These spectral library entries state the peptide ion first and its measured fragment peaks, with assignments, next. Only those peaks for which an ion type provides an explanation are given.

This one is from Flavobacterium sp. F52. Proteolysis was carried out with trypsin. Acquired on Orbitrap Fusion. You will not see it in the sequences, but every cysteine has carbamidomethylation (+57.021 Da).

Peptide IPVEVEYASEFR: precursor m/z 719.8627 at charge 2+
310.212,4.5 b3
322.187,5.7 y2
326.169,14.4 internal-PVE
328.184,1.2 internal-VEV
411.257,1.7 a4
425.237,8.7 internal-PVEV
439.252,11.1 b4
451.229,1.5 y3
500.732,1.5 y8^2
510.323,3.3 a5
521.232,1.3 y4-17
538.258,8.1 y4
538.321,10.3 b5
554.280,4.6 internal-PVEVE
609.295,10.5 y5
639.373,1.2 a6
654.312,3.6 y11-18^2
663.318,100.0 y11^2
667.362,8.3 b6
710.851,2.7 precursor-18^2
711.351,4.9 precursor-17^2
717.342,1.8 internal-PVEVEY
772.357,21.5 y6
830.425,2.1 b7
883.389,1.6 y7-18
901.400,30.9 y7
1000.468,20.6 y8
1117.540,1.7 b10
1129.513,24.2 y9
1228.581,13.5 y10
1325.634,3.2 y11
Chance of being right: 99%

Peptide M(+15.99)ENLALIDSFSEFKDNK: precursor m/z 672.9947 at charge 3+
261.155,29.9 y2
391.127,48.0 b3
504.213,62.3 b4
575.246,73.5 b5
608.773,41.6 y10^2
624.333,37.9 b6-64
651.343,34.4 y5
651.659,77.0 precursor-64^3
665.316,53.7 y11^2
665.818,77.6 y11^2+i
670.320,39.3 b6-18
671.305,35.6 b6-17
688.331,66.4 b6
721.860,40.1 y12^2
722.361,43.9 y12^2+i
757.379,100.0 y13^2
813.919,22.8 y14^2
814.423,28.0 y14^2+i
867.419,93.6 y7
870.947,37.8 y15^2
Chance of being right: 90%

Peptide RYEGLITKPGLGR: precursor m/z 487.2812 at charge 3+
250.154,2.4 y5^2
402.245,12.3 y4
449.212,4.1 b3
482.269,7.2 y5-17
489.210,2.7 b4-17
499.297,100.0 y5
506.236,7.2 b4
591.323,10.2 a5
619.316,35.2 b5
627.389,10.8 y6
704.406,19.0 a6
728.438,16.3 y7
732.402,27.6 b6
805.452,9.0 a7
815.437,3.8 b7-18
833.450,21.1 b7
841.528,2.3 y8
961.540,4.2 b8
Chance of being right: 99%

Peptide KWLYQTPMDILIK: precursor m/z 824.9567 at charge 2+
298.155,36.2 b2-17
373.279,25.5 y3
400.272,29.6 a3
486.361,28.1 y4
563.328,40.9 a4
591.332,20.0 b4
629.813,24.7 b10-18^2
760.910,36.5 y12^2
815.958,26.4 precursor-18^2
816.432,50.5 precursor-17^2
820.434,64.7 b6
829.490,100.0 y7
930.528,47.2 y8
1058.593,24.7 y9
Chance of being right: 99%